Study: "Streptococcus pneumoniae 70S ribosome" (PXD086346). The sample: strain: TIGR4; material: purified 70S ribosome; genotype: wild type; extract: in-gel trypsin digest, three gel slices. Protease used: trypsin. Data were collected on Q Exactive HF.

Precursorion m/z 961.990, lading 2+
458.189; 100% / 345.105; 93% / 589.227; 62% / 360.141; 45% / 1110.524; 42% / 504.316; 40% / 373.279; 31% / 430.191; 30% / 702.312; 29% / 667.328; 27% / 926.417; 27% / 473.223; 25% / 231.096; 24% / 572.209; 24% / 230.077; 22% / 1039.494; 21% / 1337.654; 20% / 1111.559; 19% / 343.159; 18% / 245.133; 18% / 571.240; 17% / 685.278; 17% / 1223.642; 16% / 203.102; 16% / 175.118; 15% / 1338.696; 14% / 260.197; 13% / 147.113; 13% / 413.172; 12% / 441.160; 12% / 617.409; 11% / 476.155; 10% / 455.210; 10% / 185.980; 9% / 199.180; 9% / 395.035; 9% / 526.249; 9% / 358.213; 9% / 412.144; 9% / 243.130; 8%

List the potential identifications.
TEELINLALSGDTEVYR
Assignment confidence: very strong

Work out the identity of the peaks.
b3 360.141, y10 1110.524, y5 667.328, y8 926.417, b4 473.223, b2 231.096, y9 1039.494, y12 1337.654, y11 1223.642, a2 203.102, y1 175.118, b4-H2O 455.210